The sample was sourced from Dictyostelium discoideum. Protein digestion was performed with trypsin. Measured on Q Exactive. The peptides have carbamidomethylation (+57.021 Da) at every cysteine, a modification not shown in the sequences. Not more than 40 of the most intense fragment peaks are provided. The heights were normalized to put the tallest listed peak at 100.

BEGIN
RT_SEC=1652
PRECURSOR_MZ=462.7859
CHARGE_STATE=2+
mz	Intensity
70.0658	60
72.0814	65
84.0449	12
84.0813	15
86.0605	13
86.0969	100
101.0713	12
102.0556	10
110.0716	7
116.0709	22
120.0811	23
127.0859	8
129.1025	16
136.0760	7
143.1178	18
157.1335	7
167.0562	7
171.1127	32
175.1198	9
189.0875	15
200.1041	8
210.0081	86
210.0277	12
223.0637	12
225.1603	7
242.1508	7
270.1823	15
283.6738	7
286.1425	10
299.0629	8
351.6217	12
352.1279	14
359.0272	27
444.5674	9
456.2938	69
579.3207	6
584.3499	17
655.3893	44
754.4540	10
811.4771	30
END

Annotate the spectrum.
175.1198 [y1] | 456.2938 [y4] | 584.3499 [y5] | 655.3893 [y6] | 754.4540 [y7] | 811.4771 [y8] | 171.1127 [b2] | 270.1823 [b3] | 143.1178 [a2] | 200.1041 [internal AQ] | 70.0658 [imm P] | 72.0814 [imm V] | 84.0449 [imm Q-NH3] | 86.0969 [imm L/I] | 101.0713 [imm Q]

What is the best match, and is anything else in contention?
* IGVAQPIAR (very strong, 99%)

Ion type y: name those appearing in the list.
y1, y4, y5, y6, y7 and y8.

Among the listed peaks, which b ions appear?
b2 and b3.